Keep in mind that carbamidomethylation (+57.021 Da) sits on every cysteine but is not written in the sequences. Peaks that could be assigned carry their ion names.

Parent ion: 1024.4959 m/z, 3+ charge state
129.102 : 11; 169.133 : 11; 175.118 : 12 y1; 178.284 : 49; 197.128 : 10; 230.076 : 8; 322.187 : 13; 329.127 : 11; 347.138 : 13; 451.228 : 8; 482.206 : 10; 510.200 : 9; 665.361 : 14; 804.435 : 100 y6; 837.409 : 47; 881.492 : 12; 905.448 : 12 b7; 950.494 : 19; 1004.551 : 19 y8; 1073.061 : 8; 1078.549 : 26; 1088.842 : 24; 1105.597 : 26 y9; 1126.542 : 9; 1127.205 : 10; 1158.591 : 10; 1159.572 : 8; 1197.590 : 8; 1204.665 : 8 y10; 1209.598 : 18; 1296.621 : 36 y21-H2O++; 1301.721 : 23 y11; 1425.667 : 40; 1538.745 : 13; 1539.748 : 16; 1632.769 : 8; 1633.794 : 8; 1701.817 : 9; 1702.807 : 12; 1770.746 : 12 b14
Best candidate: NALYKWEFEESEEDPVTSIPYQLQR (highly likely, 90%)
Error: +3.2 ppm; Explained intensity: 34%; Backbone bonds with an ion: 7 of 24; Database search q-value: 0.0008; Source protein: Ubiquitin carboxyl-terminal hydrolase 47 (USP47, Q96K76); Residues the ladder does not order: N1-E7, F8-D14, S18-I19, P20-Q24

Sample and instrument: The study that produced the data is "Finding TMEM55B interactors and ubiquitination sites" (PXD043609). Material from Homo sapiens was analysed. The sample: strain: U2OS; material: cells; genotype: overexpression of TMEM55B-GFP; extract: GFP immunoprecipitation, gel bands. Digest: trypsin. Instrument: Orbitrap Fusion Lumos, HCD.